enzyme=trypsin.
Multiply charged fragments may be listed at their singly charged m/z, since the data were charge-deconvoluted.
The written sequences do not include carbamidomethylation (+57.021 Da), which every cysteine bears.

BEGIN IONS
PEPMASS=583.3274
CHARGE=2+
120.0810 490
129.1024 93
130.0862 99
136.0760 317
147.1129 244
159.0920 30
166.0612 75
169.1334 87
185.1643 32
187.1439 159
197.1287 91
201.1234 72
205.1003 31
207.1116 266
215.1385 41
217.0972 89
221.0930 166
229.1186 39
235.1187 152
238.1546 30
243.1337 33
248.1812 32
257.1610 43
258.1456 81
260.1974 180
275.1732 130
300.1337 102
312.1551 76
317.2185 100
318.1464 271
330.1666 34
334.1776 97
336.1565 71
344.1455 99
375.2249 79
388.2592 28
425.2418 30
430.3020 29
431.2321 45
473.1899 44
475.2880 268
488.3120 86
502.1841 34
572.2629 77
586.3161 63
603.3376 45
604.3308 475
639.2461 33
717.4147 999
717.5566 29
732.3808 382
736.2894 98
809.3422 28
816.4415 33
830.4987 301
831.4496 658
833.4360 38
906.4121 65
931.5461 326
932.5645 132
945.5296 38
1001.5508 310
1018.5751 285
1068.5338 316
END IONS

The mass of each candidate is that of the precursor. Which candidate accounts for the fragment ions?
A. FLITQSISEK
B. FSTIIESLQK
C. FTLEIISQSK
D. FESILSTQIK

B. Matched b and y ions by option: 3 for A, 10 for B, 4 for C and 4 for D.

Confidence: confident
Peak annotations:
Imm-F: 120.0810
y1-H2O: 129.1024
y1-NH3: 130.0862
y1: 147.1129
int(TI-CO): 187.1439
int(TI-H2O): 197.1287
int(SL): 201.1234
a2: 207.1116
int(TI): 215.1385
b2-H2O: 217.0972
int(IE): 243.1337
y2-H2O: 257.1610
y2-NH3: 258.1456
y2: 275.1732
int(IES-H2O): 312.1551
b3-H2O: 318.1464
int(IES): 330.1666
b3: 336.1565
y3: 388.2592
b4-H2O: 431.2321
y4: 475.2880
y5-H2O: 586.3161
y5: 604.3308
y6: 717.4147
y7: 830.4987
y8: 931.5461
y9-NH3: 1001.5508
y9: 1018.5751